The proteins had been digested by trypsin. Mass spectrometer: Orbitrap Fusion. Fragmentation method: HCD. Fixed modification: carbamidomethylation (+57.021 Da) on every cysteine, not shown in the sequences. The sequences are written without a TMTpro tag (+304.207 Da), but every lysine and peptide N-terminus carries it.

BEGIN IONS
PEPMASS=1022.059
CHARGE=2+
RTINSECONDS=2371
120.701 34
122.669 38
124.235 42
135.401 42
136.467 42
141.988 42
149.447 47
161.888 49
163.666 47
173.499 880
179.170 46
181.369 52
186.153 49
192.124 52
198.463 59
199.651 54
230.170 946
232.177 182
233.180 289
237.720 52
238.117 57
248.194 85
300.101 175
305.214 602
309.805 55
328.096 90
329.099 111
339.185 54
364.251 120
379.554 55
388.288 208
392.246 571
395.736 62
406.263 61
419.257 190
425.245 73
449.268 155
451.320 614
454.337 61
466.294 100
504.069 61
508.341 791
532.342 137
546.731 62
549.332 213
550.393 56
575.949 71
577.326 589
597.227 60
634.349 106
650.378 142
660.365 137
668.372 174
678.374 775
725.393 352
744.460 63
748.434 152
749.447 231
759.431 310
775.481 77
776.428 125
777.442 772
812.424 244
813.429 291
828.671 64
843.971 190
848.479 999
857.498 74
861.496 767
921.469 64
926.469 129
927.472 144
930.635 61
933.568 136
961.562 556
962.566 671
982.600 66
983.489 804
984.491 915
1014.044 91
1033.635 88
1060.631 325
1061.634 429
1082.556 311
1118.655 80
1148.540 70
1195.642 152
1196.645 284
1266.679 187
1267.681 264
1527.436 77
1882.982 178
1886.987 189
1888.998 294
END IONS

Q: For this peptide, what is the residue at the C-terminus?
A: Lysine, written K.

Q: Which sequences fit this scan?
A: SGQTVALVGNSGCGK
Confidence: very strong, 99%

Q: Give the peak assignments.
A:
848.479: b6+
984.491: y7+ 13C
983.489: y7+
508.341: y2+
678.374: b4+
777.442: b5+
962.566: b7+ 13C
451.320: y1+
305.214: tag ion
577.326: b3+
392.246: b1+
961.562: b7+
1061.634: b8+ 13C
725.393: y4+
1060.631: b8+
1082.556: y8+
759.431: b5-H2O+
1267.681: y10+ 13C
812.424: y5+
749.447: a5+
549.332: a3+
1266.679: y10+
668.372: y3+
449.268: b2+
1195.642: y9+
927.472: y6+ 13C
650.378: a4+
660.365: b4-H2O+
933.568: a7+
926.469: y6+
364.251: a1+

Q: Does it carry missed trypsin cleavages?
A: Zero missed sites.

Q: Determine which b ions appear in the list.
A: b1, b2, b3, b4, b5, b6, b7 and b8.

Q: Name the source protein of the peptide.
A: Phosphatidylcholine translocator ABCB4 (Abcb4, Q08201), residues 418 to 432; it is shared, with other genes numbering 4.

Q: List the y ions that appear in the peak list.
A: y1, y2, y3, y4, y5, y6, y7, y8, y9 and y10.